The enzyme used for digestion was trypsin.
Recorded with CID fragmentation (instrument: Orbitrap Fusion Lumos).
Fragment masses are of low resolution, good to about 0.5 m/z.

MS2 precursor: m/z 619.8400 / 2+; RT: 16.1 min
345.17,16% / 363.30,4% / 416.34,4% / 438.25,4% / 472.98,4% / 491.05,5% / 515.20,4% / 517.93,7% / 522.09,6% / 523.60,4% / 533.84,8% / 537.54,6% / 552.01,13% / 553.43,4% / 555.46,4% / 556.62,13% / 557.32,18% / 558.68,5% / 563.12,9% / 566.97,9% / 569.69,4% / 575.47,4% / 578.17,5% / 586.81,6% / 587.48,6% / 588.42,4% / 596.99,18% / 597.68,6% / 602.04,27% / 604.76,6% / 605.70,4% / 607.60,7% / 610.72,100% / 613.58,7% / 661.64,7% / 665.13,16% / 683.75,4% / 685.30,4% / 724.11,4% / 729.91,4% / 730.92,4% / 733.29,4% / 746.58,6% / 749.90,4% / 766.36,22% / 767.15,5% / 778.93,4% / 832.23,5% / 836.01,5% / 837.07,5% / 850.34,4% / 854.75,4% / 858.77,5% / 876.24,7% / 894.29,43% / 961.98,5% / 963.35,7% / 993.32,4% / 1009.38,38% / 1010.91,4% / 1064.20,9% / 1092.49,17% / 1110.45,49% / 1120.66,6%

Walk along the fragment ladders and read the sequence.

A neutral mass of 1237.665 Da follows from the precursor at m/z 619.8400 with charge 2+.

From a start of water plus a proton (19.018), the y ions read from the C-terminal end:
y 552.01: +532.99 = a stretch of undetermined residues
y 665.13: +113.12 = L/I
y 766.36: +101.23 = T
y 894.29: +127.93 = a gap that may be K/Q, or A + G (this step gives no order)
y 1009.38: +115.09 = D
y 1110.45: +101.07 = T
From the final y ion to the full peptide (MH+): 128.22 = K/Q

b series (read from the N-terminus; start 1.007, a proton):
b 345.17: +344.16 = a stretch of undetermined residues
b 472.98: +127.81 = a gap that may be K/Q, or A + G (this step gives no order)
b 850.34: +377.36 = a stretch of undetermined residues
b 963.35: +113.01 = L/I
b 1064.20: +100.85 = T
How far from the last b ion to MH+ minus water? 156.46 = R

The complement of y 552.01 lies 162.67 from b 850.34: Y

These singly charged ions give only part of the sequence: (K/Q)TD[gap 127.81]TLYLTR. Mass does not tell L from I, so L stands for either.

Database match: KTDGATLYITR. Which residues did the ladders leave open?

Gap 127.81 -> GA (128.059)
The peptide's calculated mass is 1237.667 Da.

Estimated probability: 0.99
Assigned peaks: b3 (345.17), b5 (472.98), y4 (552.01), p-H2O++ (610.72), y5 (665.13), y6 (766.36), b8-H2O (832.23), b8 (850.34), y8 (894.29), b9 (963.35), y9 (1009.38), b10 (1064.20), y10-H2O (1092.49), y10 (1110.45)